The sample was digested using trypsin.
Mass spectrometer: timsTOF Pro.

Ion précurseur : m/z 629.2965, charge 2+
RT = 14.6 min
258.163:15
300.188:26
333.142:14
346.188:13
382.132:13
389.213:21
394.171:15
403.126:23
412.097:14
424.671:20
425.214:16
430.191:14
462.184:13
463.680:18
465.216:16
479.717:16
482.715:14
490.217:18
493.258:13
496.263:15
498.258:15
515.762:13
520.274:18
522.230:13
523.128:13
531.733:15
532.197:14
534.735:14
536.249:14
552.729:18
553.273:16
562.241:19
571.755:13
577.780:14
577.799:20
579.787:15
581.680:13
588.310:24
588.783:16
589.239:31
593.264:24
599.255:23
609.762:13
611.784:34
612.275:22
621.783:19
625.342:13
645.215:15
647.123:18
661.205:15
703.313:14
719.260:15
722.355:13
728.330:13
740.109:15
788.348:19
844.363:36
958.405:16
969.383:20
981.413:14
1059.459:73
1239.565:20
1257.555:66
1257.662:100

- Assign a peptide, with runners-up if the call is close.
  VVTNGM[Oxidation]SQYSR
How sure: secure
Competing matches: none found

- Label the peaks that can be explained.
  b3	300.188
y6^2	394.171
y3	425.214
y4-NH3	536.249
y4	553.273
y7	844.363
y8	958.405
y9	1059.459

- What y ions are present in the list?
  y3, y4, y6, y7, y8 and y9.

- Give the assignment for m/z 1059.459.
  m/z 1059.459 is y9: the last 9 residues (TNGMSQYSR), charge 1+.

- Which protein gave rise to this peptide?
  FAD-dependent dehydrogenase (CCNA_01490, A0A0H3C7H0), residues 356 to 366.